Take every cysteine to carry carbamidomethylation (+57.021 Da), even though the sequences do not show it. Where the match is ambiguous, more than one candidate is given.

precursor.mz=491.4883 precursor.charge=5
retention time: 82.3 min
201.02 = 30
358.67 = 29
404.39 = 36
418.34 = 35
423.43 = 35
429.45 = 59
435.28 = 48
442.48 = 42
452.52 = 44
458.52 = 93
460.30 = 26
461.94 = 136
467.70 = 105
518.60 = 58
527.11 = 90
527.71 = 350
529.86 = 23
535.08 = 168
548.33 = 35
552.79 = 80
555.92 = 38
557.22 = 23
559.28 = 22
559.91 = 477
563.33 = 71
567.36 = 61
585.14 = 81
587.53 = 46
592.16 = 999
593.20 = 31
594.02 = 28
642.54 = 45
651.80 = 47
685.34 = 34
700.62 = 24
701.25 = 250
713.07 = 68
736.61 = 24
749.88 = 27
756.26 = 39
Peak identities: 527.71 y10^2+, 701.25 b12^2+, 467.70 b12^3+, 585.14 y11^2+, 685.34 b6, 557.22 b5
Shortlist:
- DDRIGKPYIKVDPKKVIGIVEA, 90%
PTMs: none; Theoretical neutral mass: 2452.4053 Da; Share of listed intensity explained: 21%; Bonds covered: 4 of 21; Neutral mass: 2452.405 Da

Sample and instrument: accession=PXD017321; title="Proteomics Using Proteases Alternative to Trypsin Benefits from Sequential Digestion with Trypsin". The sample analysed here came from Schizosaccharomyces pombe OY26. Sample conditions: strain: oy26; material: whole cell lysate; extract: in-gel digest with AspN. The peptides come from proteins digested with Asp-N. Spectra from LTQ Orbitrap Elite, fragmentation method CID. MS2 resolution: low (0.5 m/z tolerance).